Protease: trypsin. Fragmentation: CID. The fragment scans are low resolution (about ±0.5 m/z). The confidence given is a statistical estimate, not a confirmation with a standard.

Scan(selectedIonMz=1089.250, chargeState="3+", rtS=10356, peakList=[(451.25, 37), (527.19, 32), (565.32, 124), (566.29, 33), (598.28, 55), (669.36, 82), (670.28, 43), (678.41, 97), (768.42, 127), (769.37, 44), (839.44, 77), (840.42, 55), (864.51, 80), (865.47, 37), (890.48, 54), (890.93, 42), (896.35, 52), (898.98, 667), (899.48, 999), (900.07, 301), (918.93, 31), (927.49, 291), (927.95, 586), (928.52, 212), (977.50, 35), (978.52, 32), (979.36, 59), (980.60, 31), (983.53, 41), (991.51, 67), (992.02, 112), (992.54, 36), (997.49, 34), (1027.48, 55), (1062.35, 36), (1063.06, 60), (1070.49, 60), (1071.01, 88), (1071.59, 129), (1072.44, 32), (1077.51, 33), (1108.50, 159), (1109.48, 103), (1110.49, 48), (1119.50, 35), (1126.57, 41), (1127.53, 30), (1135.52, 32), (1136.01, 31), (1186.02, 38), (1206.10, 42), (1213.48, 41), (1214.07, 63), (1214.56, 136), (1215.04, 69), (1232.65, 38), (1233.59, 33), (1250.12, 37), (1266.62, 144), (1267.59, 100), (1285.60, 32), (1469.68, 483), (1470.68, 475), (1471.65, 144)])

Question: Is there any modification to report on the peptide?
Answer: Yes, the peptide carries acetylation on the N-terminus and a TMTpro tag on K31.

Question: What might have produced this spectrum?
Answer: [+42.0106]-AATAVAAAVAGTESAQGPPGPAASLELWLNK[+304.2071]
Match confidence: almost certain

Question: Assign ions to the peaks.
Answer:
  451.25 y1
  527.19 b6
  565.32 y2
  566.29 y2 iso1
  598.28 b7
  669.36 b8
  670.28 b8 iso1
  678.41 y3
  768.42 b9
  769.37 b9 iso1
  839.44 b10
  864.51 y4
  865.47 y4 iso1
  896.35 b11
  899.48 y14++
  927.95 y15++
  977.50 y5
  992.02 y16++
  997.49 b12
  1071.01 y18++
  1071.59 b25-H2O++
  1108.50 b13-H2O
  1109.48 b13-H2O iso1
  1126.57 b13
  1127.53 b13 iso1
  1136.01 b26-H2O++
  1214.56 y21++
  1266.62 b15-H2O
  1267.59 b15-H2O iso1
  1285.60 b28-H2O++
  1469.68 b17
  1470.68 b17 iso1

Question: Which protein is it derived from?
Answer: ADP-ribosylation factor-binding protein GGA2 (GGA2, Q9UJY4), residues 2 to 32.

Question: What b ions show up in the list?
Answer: b6, b7, b8, b9, b10, b11, b12, b13 and b17.

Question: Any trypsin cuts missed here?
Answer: No, none.

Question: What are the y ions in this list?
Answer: y1, y2, y3, y4, y5, y14, y15, y16, y18 and y21.